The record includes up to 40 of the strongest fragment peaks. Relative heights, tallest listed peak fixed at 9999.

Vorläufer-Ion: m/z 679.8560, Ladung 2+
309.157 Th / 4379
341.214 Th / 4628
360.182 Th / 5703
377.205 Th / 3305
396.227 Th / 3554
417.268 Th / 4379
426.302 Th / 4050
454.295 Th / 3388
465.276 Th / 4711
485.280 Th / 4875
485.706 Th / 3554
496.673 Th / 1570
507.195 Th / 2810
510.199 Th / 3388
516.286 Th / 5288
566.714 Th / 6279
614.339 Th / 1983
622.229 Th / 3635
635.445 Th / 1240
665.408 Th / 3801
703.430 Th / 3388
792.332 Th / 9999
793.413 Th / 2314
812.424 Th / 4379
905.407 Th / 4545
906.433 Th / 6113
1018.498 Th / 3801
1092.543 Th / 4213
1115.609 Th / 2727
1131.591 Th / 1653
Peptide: LNIIIIGDGDC(cam)R
Chance of being right: 99%
Bond coverage: 6 of 11
From protein: Glycosyltransferase (CCNA_00466, A0A0H3C5G9)
Taxon: Caulobacter vibrioides
Measured neutral mass: 1357.697 Da
Stretches of unproven order: L1-N2, I6-G7, G9-R12
Ions assigned: 341.214 -> b3, 454.295 -> b4, 507.195 -> y4, 622.229 -> y5, 792.332 -> y7, 905.407 -> y8, 1018.498 -> y9, 1131.591 -> y10

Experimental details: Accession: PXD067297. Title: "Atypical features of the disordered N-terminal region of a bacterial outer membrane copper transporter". The sample was prepared from Caulobacter vibrioides NA1000. Sample details: strain: NA1000; medium: PYE. For digestion, trypsin was used. Acquired on timsTOF Pro.